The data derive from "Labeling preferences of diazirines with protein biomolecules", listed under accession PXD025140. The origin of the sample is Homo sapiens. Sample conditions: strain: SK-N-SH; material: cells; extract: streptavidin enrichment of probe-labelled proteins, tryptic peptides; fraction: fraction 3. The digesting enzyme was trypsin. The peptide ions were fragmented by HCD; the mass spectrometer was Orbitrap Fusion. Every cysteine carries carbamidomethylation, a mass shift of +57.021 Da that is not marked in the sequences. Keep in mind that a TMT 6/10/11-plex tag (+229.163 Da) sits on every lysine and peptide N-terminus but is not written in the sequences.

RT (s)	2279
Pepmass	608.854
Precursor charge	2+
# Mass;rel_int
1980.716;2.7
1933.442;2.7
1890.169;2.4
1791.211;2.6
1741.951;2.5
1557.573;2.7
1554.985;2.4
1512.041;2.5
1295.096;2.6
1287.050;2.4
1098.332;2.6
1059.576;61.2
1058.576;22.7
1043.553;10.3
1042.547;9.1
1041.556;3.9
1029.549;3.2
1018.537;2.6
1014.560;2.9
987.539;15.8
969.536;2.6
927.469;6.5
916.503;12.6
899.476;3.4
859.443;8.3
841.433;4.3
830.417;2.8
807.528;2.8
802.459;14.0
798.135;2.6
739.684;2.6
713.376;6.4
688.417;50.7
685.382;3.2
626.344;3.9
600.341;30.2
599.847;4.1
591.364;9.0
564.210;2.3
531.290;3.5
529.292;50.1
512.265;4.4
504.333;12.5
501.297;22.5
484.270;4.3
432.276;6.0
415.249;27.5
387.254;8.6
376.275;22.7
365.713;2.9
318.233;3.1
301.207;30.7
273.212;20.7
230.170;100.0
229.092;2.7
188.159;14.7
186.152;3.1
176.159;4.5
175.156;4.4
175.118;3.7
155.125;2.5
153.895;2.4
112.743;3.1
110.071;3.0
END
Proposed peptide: ANNPSQK (0.99)
PTMs: only the fixed ones
Calculated mass: 1215.6977 Da
Explained intensity: 64%
Bond coverage: 6 of 6
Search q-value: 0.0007
Neutral mass: 1215.693 Da
Order not shown by the fragments: none
What each peak is: 376.275 is y1 +K, 504.333 is y2 +Q, 591.364 is y3 +S, 688.417 is y4 +P, 802.459 is y5 +N, 916.503 is y6 +N, 301.207 is b1 +A, 415.249 is b2 +N, 529.292 is b3 +N, 626.344 is b4 +P, 713.376 is b5 +S, 841.433 is b6 +Q, 899.476 is y6-17, 512.265 is b3-17, 273.212 is a1, 387.254 is a2, 501.297 is a3, 685.382 is a5, 599.847 is prec-18^2+, 600.341 is prec-17^2+, 229.092 is internal-NN, 230.170 is whole tag